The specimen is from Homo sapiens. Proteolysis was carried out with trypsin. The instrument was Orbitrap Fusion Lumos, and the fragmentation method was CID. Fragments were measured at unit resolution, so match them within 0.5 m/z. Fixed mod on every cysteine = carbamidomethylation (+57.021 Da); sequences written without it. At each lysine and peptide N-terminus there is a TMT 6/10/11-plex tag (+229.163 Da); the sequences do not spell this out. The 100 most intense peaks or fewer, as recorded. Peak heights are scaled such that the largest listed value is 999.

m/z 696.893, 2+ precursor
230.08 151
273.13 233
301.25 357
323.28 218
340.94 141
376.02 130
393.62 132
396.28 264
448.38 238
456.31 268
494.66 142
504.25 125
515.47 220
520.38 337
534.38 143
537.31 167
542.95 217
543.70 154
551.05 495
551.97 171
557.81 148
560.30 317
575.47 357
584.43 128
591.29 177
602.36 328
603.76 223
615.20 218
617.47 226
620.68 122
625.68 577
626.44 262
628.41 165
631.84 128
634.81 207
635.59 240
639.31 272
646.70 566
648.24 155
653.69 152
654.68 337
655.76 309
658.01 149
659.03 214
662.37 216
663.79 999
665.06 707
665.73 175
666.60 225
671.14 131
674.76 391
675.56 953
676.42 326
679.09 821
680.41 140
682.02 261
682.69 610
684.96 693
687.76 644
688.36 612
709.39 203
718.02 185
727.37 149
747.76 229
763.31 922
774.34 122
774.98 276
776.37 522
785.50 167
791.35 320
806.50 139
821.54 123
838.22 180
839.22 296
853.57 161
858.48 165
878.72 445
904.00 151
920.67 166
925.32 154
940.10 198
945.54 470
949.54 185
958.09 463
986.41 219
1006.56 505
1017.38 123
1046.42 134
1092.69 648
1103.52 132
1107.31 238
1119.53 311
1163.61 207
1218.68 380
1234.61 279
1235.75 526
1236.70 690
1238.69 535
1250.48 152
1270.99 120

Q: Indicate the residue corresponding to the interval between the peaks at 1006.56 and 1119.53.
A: The spacing of 112.97 matches leucine or isoleucine (L/I), whose residue mass is 113.08.

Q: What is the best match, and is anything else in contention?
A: AFSQQSQLVR
How sure: very high, 99%
Other possibilities: nothing close

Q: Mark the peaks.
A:
| m/z | ion |
|---|---|
| 515.47 | y(4) |
| 602.36 | y(5) |
| 858.48 | y(7) |
| 945.54 | y(8) |
| 1092.69 | y(9) |
| 301.25 | b(1) |
| 448.38 | b(2) |
| 791.35 | b(5) |
| 1006.56 | b(7) |
| 1119.53 | b(8) |
| 1218.68 | b(9) |
| 584.43 | y(5)-H2O |
| 687.76 | precursor-H2O++ |

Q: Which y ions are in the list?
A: y4, y5, y7, y8 and y9.

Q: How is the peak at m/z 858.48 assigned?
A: The peak at m/z 858.48 is y(7): the last 7 residues (QQSQLVR), charge 1+.

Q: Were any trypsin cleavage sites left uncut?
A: It has none.